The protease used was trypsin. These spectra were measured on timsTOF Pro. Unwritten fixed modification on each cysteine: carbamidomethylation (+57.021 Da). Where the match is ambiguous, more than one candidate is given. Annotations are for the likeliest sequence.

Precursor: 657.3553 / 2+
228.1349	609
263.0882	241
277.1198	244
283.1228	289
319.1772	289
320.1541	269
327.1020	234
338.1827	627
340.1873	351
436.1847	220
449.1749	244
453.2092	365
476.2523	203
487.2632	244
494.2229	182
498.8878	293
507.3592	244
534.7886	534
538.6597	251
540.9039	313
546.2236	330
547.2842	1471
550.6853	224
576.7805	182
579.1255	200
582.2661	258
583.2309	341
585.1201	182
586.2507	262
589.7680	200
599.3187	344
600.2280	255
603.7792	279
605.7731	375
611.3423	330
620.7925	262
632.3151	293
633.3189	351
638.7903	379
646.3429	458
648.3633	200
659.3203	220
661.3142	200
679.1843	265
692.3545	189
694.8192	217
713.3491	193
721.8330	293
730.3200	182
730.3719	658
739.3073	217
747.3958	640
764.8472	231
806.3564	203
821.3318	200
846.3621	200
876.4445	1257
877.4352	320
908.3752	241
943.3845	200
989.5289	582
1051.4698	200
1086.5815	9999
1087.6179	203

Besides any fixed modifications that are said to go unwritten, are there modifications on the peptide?
No, none.

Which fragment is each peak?
476.2523 y4, 547.2842 y5 +A, 747.3958 y7 +TV, 876.4445 y8 +E, 989.5289 y9 +I, 1086.5815 y10 +P, 228.1349 b2 +VQ, 730.3719 y7-NH3, 534.7886 y10-H2O(2+), 340.1873 internal PIE, 611.3423 internal PIETVA

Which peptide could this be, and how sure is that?
VQPIETVAEATR
Chance of being right: 99%

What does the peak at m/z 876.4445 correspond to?
What appears at m/z 876.4445 is y8, namely the last 8 residues (ETVAEATR), charge 1+.

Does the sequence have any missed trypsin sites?
Zero.